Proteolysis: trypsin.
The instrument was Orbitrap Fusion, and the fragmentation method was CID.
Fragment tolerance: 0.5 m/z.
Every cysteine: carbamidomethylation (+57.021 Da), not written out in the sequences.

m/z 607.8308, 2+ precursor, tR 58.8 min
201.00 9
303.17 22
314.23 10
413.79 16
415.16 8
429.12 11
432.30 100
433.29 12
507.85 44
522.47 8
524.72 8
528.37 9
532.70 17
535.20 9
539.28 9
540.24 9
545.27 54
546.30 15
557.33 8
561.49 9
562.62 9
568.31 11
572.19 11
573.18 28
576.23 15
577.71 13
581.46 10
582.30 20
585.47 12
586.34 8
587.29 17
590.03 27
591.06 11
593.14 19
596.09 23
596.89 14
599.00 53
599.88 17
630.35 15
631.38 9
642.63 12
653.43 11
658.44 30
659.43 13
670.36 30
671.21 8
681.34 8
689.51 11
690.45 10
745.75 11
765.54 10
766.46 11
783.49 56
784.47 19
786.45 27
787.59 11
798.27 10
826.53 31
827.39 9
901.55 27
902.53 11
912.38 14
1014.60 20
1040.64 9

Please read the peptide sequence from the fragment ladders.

The uncharged mass of the precursor at m/z 607.8308 (2+) is 1213.647 Da.

y ions: C-terminus first, starting mass water plus a proton (19.018):
y2 303.17: +284.15 = a gap, perhaps F + H, or H + M(+15.99), or K/Q + R
y3 432.30: +129.13 = E
y4 545.27: +112.97 = L/I
y5 658.44: +113.17 = L/I
y6 786.45: +128.01 = K/Q
y7 901.55: +115.10 = D
y8 1014.60: +113.05 = L/I
Interval from the last y ion to the full peptide (MH+): 200.05 = a gap, perhaps A + E, or L/I + S, or T + V

b series, N-terminal end first, starting from the mass of a proton (1.007):
b2 201.00: +199.99 = a gap, perhaps A + E, or L/I + S, or T + V
b3 314.23: +113.23 = L/I
b4 429.12: +114.89 = D
b5 557.33: +128.21 = K/Q
b6 670.36: +113.03 = L/I
b7 783.49: +113.13 = L/I
b9 1040.64: +257.15 = a gap, perhaps A + W, or C(+57.02) + P, or E + K/Q, or R + T
Gap between the last b ion and the whole peptide (MH+, less water): 156.00 = R

Between the cleavages of b 1040.64 and y 303.17, by the precursor mass: 128.15 = K/Q

Together the steps give {199.99}LD(K/Q)LLE(K/Q)R, with each open stretch written as its mass. Any L could be I.

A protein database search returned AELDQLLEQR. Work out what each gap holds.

199.99 Da is AE, whose residues add up to 200.080.
The whole peptide comes to 1213.630 Da, against 1213.647 measured.

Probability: 99%
Interpreted peaks:
303.17 y2
432.30 y3
545.27 y4
658.44 y5
786.45 y6
901.55 y7
1014.60 y8
507.85 y8^2
201.00 b2
314.23 b3
429.12 b4
557.33 b5
670.36 b6
783.49 b7
1040.64 b9
539.28 b5-18
765.54 b7-18
766.46 b7-17
599.00 parent-18^2
433.29 y3 M+1
546.30 y4 M+1
659.43 y5 M+1
671.21 b6 M+1
784.47 b7 M+1
787.59 y6 M+1
902.53 y7 M+1